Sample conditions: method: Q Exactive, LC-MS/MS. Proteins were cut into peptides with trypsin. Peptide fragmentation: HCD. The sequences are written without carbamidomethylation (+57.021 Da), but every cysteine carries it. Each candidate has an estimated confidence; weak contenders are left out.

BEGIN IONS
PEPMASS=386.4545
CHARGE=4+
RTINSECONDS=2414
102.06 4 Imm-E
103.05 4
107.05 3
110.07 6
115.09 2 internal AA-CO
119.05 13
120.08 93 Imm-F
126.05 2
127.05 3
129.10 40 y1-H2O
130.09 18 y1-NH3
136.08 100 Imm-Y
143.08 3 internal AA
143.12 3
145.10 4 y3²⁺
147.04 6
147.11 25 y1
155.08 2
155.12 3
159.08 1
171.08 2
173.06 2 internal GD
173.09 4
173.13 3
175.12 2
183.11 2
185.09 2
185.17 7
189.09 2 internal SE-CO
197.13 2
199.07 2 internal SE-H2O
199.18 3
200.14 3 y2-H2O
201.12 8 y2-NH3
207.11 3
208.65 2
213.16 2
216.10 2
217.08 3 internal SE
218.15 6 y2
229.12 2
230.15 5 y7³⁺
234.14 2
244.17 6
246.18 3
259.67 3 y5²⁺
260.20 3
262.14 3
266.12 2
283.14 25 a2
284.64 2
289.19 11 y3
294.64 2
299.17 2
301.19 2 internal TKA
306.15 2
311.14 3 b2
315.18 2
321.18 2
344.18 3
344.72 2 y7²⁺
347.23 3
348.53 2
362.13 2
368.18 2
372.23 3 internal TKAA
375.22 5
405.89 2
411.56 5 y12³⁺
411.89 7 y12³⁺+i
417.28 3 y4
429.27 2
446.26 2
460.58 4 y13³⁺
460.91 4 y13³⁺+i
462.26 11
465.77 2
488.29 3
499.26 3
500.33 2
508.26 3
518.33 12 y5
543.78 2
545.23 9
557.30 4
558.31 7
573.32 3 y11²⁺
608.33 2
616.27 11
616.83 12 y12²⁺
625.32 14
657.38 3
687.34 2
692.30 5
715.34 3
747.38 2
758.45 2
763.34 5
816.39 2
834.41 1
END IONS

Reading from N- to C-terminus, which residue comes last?
Lysine (K).

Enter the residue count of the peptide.
14 residues.

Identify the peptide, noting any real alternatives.
  YFSERGDAVTKAAK 0.99

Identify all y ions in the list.
y1, y2, y3, y4, y5, y7, y11, y12 and y13.

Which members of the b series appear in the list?
b2.

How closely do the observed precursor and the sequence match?
m/z calculated: 386.4532. Resulting error: +3.3 ppm.